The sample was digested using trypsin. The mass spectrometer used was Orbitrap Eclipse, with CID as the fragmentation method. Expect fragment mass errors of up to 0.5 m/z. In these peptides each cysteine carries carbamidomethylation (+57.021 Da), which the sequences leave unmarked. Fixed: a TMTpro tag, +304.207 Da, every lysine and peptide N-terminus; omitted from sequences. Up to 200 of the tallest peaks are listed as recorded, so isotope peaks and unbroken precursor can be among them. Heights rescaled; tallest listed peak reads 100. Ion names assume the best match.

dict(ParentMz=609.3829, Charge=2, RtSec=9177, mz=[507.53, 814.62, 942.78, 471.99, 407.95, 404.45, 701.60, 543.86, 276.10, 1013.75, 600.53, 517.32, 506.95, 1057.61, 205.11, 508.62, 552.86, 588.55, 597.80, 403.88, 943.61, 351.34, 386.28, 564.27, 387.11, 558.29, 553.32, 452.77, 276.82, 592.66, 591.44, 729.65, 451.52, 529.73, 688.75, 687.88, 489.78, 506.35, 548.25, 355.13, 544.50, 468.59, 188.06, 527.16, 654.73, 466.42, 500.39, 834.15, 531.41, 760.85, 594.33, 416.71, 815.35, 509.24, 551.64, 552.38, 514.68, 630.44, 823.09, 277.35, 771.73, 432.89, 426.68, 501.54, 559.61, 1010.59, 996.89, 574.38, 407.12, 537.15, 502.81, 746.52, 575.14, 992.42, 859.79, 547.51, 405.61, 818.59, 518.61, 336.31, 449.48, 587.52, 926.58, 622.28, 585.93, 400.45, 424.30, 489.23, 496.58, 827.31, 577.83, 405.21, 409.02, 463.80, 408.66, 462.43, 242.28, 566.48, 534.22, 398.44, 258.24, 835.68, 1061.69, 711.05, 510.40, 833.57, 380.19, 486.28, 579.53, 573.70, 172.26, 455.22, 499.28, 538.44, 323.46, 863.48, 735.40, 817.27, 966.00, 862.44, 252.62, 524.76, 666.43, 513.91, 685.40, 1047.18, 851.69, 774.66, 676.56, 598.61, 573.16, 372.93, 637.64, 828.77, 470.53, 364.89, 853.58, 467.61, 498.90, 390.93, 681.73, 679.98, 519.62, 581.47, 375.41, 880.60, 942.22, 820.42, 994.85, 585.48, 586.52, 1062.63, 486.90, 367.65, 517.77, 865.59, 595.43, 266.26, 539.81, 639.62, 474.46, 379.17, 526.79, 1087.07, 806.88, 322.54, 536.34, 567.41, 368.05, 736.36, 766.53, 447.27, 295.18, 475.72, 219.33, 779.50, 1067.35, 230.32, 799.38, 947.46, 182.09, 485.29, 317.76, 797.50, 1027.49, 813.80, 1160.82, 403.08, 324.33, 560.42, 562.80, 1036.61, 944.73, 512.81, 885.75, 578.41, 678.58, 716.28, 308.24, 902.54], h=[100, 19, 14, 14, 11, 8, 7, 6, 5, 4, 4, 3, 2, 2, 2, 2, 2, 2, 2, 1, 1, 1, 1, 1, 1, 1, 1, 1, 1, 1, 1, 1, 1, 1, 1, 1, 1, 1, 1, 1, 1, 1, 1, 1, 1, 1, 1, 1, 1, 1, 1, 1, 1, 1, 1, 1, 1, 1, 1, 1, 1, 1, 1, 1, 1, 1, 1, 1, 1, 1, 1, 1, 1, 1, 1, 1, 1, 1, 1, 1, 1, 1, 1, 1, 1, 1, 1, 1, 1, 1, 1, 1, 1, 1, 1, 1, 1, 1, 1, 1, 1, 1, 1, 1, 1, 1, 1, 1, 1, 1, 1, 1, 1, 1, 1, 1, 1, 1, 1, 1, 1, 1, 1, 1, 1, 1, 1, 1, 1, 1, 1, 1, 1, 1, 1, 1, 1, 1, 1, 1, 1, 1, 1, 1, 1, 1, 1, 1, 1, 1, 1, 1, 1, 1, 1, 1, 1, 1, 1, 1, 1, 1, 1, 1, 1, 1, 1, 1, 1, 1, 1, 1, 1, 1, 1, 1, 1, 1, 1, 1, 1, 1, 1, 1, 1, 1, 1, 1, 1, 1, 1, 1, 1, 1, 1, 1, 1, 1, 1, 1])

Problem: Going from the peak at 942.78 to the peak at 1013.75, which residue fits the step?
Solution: The peaks are 70.97 apart, matching alanine (A) with residue mass 71.04.

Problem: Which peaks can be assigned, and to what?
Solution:
mz,ion
205.11,y1 +W
276.10,y2 +A
404.45,b1 +V
942.78,b6
1013.75,b7 +A
814.62,y7 or b5
600.53,precursor-H2O++
943.61,b6 isotope

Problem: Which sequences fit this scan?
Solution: VLALIQAW 0.98

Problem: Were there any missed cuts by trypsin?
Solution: Zero.